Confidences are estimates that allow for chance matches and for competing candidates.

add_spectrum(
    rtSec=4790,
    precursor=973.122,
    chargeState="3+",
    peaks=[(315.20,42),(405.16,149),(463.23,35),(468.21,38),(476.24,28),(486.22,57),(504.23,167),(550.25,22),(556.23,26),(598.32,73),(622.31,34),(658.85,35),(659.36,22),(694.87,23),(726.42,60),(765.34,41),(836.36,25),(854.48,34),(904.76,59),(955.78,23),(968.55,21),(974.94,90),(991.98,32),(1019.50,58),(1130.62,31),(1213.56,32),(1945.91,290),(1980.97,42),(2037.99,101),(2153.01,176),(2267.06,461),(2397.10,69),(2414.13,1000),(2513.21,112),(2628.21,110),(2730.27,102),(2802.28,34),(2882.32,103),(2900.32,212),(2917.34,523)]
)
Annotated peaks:
315.20 y(3) +APK
598.32 y(6) +PGE
726.42 y(7) +K
854.48 y(8) +Q
1130.62 y(10) +YL
658.85 y(11)(2+) +W
1980.97 y(17)
2037.99 y(18) +G
1019.50 y(18)(2+)
2153.01 y(19) +D
2267.06 y(20) +N
2414.13 y(21) +F
2513.21 y(22) +V
2628.21 y(23) +D
405.16 b(4)
504.23 b(5) +V
765.34 b(7) +FN
2397.10 y(21)-NH3
486.22 b(5)-H2O
476.24 a(5)
2917.34 p
463.23 internal-WYL
Candidate: TSTDVFNDGSDDYLAWYLQKPGEAPK (99%)
Elemental formula: C131H189N31O45
Monoisotopic mass: 2916.3454 Da
Explained intensity: 74%
Observed mass: 2916.344 Da
Order not fixed by the main ion series: T1-T3, S10-A15, Y17-L18, P21-E23, A24-K26

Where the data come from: Protease used: trypsin. Instrument used: timsTOF Pro.